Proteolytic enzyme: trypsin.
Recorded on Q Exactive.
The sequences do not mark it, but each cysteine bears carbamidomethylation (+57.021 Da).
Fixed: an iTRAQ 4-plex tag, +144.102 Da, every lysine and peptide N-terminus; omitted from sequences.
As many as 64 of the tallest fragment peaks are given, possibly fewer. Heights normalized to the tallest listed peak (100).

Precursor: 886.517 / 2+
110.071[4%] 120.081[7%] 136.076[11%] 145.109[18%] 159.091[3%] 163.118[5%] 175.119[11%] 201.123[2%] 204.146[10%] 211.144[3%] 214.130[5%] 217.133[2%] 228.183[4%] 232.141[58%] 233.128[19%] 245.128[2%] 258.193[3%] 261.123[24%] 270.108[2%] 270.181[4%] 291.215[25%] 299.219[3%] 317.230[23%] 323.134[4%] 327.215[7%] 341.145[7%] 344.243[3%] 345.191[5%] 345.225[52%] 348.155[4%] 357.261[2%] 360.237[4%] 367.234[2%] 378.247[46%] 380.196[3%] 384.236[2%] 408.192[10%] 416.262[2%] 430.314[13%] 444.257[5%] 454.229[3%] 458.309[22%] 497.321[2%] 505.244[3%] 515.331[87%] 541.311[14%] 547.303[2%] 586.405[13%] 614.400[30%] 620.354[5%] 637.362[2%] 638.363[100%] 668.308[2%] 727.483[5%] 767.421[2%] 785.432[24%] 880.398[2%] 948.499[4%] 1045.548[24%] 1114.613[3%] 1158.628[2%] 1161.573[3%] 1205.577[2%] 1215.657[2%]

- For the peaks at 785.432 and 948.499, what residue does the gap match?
  The peaks are 163.067 apart, matching tyrosine (Y) with residue mass 163.063.

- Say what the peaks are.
  291.215 (y(1)); 378.247 (y(2)); 541.311 (y(3)); 638.363 (y(4)); 785.432 (y(5)); 948.499 (y(6)); 1045.548 (y(7)); 1158.628 (y(8)); 232.141 (b(1)); 345.225 (b(2)); 458.309 (b(3)); 515.331 (b(4)); 614.400 (b(5)); 727.483 (b(6)); 360.237 (y(2)-H2O); 620.354 (y(4)-H2O); 767.421 (y(5)-H2O); 327.215 (b(2)-H2O); 497.321 (b(4)-H2O); 204.146 (a(1)); 317.230 (a(2)); 430.314 (a(3)); 586.405 (a(5)); 211.144 (int(IP)); 217.133 (int(FP-CO)); 233.128 (int(PY-CO)); 245.128 (int(FP)); 261.123 (int(PY)); 270.181 (int(IGV)); 348.155 (int(PYS)); 367.234 (int(GVIP)); 408.192 (int(PYF)); 505.244 (int(PYFP)); 668.308 (int(PYFPY)); 120.081 (imm. F); 136.076 (imm. Y); 145.109 (tag ion)

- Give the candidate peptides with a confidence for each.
    SIIGVIPYFPYSK, probability 0.99

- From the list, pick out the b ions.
  b1, b2, b3, b4, b5 and b6.

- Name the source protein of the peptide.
  Phosphoribosyl pyrophosphate synthase-associated protein 2 (Prpsap2, Q8R574), residues 103 to 115.